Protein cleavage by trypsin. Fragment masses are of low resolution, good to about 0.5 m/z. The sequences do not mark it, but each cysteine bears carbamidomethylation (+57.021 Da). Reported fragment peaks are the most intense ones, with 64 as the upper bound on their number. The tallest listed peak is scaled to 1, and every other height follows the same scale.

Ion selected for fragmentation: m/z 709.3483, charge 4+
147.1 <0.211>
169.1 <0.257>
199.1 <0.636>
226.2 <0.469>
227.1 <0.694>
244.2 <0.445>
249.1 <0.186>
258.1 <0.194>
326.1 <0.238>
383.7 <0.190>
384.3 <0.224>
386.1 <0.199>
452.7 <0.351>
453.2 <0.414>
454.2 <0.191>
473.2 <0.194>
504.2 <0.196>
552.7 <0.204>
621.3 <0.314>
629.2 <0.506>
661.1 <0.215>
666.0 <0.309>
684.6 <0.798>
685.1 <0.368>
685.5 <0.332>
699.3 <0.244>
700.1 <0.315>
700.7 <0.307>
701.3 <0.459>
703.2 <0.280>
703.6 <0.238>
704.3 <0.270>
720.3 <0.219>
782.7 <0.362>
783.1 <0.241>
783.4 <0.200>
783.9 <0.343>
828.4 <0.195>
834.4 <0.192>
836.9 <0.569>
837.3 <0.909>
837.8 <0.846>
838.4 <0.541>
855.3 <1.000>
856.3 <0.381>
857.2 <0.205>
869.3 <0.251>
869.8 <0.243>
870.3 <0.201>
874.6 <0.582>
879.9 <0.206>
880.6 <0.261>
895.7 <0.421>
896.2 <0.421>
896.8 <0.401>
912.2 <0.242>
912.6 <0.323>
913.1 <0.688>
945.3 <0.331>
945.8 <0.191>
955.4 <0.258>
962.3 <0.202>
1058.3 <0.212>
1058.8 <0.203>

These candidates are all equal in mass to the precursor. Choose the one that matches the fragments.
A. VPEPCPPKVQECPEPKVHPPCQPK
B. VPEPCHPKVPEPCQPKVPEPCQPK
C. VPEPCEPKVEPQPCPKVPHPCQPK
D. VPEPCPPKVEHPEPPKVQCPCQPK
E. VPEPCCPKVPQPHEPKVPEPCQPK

Option B. The counts of b and y ions that match are 11 for A, 19 for B, 10 for C, 12 for D and 13 for E.

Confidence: 0.99
Fragment matches: 147.1 = y1 | 169.1 = a2 | 244.2 = y2 | 326.1 = b3 | 473.2 = b8++ | 552.7 = b14+++ | 629.2 = y5 | 684.6 = b12++ | 720.3 = b6 | 782.7 = y13++ | 828.4 = b14++ | 837.3 = y21+++ or y7-H2O | 855.3 = y7 | 856.3 = y7 iso1 | 895.7 = y15++ | 912.6 = y23+++ | 945.8 = y16++ | 1058.3 = y18++